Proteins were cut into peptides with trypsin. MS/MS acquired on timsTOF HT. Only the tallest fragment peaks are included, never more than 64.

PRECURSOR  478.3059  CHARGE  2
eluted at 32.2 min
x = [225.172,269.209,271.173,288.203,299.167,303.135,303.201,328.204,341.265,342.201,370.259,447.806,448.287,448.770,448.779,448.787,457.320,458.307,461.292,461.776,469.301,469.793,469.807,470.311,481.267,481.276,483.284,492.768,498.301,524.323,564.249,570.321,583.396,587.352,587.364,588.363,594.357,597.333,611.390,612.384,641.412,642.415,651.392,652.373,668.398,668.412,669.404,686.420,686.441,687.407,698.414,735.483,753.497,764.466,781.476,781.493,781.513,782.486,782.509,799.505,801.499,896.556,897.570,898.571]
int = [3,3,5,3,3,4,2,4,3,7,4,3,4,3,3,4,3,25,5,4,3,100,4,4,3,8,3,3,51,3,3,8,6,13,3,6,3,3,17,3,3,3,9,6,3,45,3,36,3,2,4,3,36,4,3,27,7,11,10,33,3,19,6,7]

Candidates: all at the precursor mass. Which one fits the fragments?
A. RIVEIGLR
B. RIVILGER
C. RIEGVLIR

The answer is RIVEIGLR, option A.

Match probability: 99%
What each peak is: y2-NH3 at 271.173; y2 at 288.203; a3 at 341.265; IVE internal at 342.201; y4 at 458.307; p-H2O++ at 469.301; p-NH3++ at 469.793; a4 at 470.311; b4-NH3 at 481.276; b4 at 498.301; y5-NH3 at 570.321; a5 at 583.396; y5 at 587.352; b5-NH3 at 594.357; b5 at 611.390; b6 at 668.412; y6 at 686.420; a7 at 753.497; b7-NH3 at 764.466; b7 at 781.493; y7-NH3 at 782.486; y7 at 799.505